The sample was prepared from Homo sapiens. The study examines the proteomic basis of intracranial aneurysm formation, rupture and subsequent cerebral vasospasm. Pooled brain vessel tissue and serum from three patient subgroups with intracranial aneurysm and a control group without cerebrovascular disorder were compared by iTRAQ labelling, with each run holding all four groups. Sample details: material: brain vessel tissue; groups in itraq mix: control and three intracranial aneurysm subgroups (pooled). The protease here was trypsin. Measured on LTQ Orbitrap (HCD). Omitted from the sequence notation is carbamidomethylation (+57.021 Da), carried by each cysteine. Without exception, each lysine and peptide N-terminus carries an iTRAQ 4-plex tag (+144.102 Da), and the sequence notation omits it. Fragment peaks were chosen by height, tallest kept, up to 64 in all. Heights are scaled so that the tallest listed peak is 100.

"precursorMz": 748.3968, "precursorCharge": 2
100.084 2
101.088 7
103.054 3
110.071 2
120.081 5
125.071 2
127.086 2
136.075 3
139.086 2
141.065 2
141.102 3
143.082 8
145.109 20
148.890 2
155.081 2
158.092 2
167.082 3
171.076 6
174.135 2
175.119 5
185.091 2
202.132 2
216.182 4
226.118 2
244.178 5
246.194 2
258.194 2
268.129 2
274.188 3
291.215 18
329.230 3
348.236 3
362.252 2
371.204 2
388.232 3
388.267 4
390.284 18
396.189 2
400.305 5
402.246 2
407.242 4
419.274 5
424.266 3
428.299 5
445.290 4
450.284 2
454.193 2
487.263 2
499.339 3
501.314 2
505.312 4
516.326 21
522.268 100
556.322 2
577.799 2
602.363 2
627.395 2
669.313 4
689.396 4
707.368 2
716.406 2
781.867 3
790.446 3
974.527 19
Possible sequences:
* VYDPSTSTLNVR - firm
Molecular formula: C62[13C]3H106N17[15N]O22
Share of listed intensity explained: 50%
Bonds covered: 10 of 11
Protein match: Collagen alpha-1(XII) chain (COL12A1, Q99715)
Species: Homo sapiens
Observed mass: 1494.779 Da
Residues whose order the peaks leave open: P4-S5
What each peak is:
b3 522.268
whole tag 145.109
y9 974.527
b1 244.178
y1 175.119
y6 689.396
a1 216.182
b2 407.242
internal PS-18 167.082
y3 388.232
y7 790.446
y2 274.188
imm. Y 136.075
y1-17 158.092
y4 501.314
y5 602.363
y3-17 371.204
internal PS 185.091